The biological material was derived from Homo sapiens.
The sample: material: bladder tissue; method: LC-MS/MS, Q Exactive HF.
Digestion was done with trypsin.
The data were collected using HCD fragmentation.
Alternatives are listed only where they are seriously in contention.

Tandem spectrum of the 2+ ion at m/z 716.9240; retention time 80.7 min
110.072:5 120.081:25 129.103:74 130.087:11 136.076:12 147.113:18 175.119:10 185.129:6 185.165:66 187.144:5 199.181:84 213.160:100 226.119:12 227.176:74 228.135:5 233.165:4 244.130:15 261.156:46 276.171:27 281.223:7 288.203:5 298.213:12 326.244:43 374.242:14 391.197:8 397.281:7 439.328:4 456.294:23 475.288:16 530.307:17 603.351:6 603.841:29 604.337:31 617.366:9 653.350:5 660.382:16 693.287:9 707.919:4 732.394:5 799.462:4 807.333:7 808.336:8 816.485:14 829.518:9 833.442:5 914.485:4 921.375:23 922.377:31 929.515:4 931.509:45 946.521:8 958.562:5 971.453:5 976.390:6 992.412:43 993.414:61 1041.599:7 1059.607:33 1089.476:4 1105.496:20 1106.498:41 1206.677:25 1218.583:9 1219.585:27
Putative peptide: ILFKDVIETINK
Conf.: 0.99
Formula: C67H113N15O19; Calculated monoisotopic mass: 1431.8337 Da; Error: -0.2 ppm; Intensity explained: 63%; Cleavages seen: 10 of 11; Protein: 1-phosphatidylinositol 4,5-bisphosphate phosphodiesterase eta-2 (PLCH2, O75038); Location: 394-405; Observed mass: 1431.833 Da; Residues whose order the peaks leave open: V6-I7
Annotation:
y1+ +K	147.113
y2+ +N	261.156
y4+ +TI	475.288
y5+ +E	604.337
y7+ +VI	816.485
y8+ +D	931.509
y10+ +FK	1206.677
y10++	603.841
y11++ +L	660.382
b2+ +IL	227.176
b3+ +F	374.242
b5+ +KD	617.366
b7+ +VI	829.518
b8+ +E	958.562
b9+ +T	1059.607
b9++	530.307
y1-H2O+	129.103
y1-NH3+	130.087
y2-NH3+	244.130
y7-NH3+	799.462
y8-NH3+	914.485
b9-H2O+	1041.599
a2+	199.181
precursor-H2O++	707.919
internal VI-CO	185.165
internal VI	213.160
internal IN	228.135
internal FK	276.171
internal FKD	391.197
immonium F	120.081